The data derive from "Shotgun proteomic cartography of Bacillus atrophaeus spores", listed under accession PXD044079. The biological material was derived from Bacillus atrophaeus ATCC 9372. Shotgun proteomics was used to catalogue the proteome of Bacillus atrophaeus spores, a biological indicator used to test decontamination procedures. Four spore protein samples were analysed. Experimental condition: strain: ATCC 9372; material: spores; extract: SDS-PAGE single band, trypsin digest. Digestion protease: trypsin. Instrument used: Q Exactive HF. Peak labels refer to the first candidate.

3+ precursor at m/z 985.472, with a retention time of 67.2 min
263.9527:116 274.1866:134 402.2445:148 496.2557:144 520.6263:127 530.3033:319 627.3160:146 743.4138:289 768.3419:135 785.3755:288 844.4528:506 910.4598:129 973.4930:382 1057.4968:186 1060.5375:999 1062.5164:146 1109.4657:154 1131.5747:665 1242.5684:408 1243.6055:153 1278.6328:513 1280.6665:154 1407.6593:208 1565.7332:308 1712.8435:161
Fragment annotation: 274.1866 -> y2 | 402.2445 -> y3 | 530.3033 -> y4 | 627.3160 -> b5 | 743.4138 -> y6 | 785.3755 -> b7 | 844.4528 -> y7 | 973.4930 -> y8 | 1057.4968 -> b10 | 1060.5375 -> y9 | 1131.5747 -> y10 | 1242.5684 -> b12 | 1278.6328 -> y11 | 1407.6593 -> y12 | 1565.7332 -> y14 | 1712.8435 -> y15
Plausible peptides:
#1 KQNQQSASGQGQFGTEFASETNVQQVR, probability 0.99
Modified residues: none
Chemical formula: C122H192N40O46
Protein: Small, acid-soluble spore protein gamma-type (BATR1942_01900, A0ABN3Z8U3)
Protein's organism: Bacillus atrophaeus
Residues whose order the peaks leave open: K1-Q5, S6-A7, S8-Q10, G11-Q12, G14-T15, N22-V23, V26-R27